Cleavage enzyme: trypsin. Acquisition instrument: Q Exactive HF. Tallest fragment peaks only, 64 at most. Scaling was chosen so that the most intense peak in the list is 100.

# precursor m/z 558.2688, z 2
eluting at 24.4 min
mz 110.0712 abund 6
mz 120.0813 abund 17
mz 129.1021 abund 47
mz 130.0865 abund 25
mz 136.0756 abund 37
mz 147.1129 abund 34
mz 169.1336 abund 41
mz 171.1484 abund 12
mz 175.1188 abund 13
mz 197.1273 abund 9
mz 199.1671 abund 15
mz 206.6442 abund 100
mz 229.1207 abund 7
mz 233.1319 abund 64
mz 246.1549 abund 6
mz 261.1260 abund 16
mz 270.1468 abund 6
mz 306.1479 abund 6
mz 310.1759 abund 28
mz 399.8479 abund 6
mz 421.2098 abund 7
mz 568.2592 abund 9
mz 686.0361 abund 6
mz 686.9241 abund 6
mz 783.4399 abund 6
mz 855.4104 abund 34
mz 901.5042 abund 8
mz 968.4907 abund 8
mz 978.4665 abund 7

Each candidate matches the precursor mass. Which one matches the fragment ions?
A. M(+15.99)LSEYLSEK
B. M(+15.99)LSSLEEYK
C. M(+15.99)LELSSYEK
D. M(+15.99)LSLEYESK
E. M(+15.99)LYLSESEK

B (M(+15.99)LSSLEEYK). The b and y ions that match come to 4 for A, 6 for B, 4 for C, 4 for D and 4 for E.

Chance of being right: 0.99
Interpreted peaks:
147.1129	y1
310.1759	y2
568.2592	y4
855.4104	y7
968.4907	y8
261.1260	b2
129.1021	y1-H2O
130.0865	y1-NH3
421.2098	y3-H2O
197.1273	b2-CH4SO
233.1319	a2
136.0756	imm Y